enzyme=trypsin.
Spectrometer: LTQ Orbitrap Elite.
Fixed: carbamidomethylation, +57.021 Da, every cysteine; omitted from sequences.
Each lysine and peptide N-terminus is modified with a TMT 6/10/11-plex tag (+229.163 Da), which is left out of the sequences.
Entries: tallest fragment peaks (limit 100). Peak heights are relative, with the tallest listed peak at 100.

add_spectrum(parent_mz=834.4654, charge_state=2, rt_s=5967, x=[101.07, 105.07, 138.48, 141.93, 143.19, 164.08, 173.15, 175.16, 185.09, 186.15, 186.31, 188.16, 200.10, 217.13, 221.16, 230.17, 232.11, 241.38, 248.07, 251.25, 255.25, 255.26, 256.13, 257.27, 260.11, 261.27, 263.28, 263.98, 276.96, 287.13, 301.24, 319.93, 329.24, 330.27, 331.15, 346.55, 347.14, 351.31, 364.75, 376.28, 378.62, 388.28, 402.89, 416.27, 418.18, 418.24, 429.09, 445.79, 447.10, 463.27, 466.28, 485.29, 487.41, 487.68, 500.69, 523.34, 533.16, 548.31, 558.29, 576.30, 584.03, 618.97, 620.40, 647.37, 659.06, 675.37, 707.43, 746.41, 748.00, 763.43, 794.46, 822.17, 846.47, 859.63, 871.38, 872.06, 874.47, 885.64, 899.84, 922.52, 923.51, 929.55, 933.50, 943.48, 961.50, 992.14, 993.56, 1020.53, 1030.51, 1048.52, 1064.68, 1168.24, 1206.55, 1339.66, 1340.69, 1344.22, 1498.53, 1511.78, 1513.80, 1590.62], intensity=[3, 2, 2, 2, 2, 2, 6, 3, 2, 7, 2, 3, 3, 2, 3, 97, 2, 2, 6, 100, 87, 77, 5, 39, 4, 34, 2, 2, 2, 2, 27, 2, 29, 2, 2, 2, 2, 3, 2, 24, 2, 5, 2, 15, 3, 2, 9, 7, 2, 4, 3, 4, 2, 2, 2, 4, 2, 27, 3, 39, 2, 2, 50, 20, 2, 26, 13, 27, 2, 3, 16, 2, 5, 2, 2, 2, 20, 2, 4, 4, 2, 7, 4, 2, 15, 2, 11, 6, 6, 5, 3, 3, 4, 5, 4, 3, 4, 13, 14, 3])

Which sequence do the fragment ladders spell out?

The precursor is at m/z 834.4654, its charge is 2+, and its neutral mass is 1666.916 Da.

y series | from C-terminus | start H2O + H+ (19.018):
y1 376.28: +357.26 = K(+229.16)
y2 523.34: +147.06 = F
y3 620.40: +97.06 = P
y4 707.43: +87.03 = S
y5 794.46: +87.03 = S
y6 922.52: +128.06 = Q
y7 993.56: +71.04 = A
Beyond the last y ion, up to the whole peptide (MH+): 674.36 = a gap, not read here

b ions read from the N-terminal end; the starting point is a proton (1.007):
b1 329.24: +328.23 = V with the terminal +229.16
b2 416.27: +87.03 = S
b3 576.30: +160.03 = C(+57.02)
b4 675.37: +99.07 = V
b5 746.41: +71.04 = A
b6 874.47: +128.06 = Q
b7 961.50: +87.03 = S
b8 1048.52: +87.02 = S
From: last b ion; to: whole peptide (MH+ - H2O); difference: 601.39 = a gap, not read here

The spectrum matches VSCVAQSSPFK, whose calculated mass is 1666.912 Da.

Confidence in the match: secure, 99%
Marked peaks: 376.28 y1, 523.34 y2, 620.40 y3, 707.43 y4, 794.46 y5, 922.52 y6, 993.56 y7, 329.24 b1, 416.27 b2, 576.30 b3, 675.37 b4, 746.41 b5, 874.47 b6, 961.50 b7, 1048.52 b8, 558.29 b3-H2O, 943.48 b7-H2O, 1030.51 b8-H2O, 301.24 a1, 388.28 a2, 548.31 a3, 647.37 a4, 846.47 a6, 933.50 a7, 1020.53 a8, 287.13 int. AQS, 331.15 int. CVA, 347.14 int. SCV, 418.18 int. SCVA, 101.07 immonium Q, 230.17 cleaved tag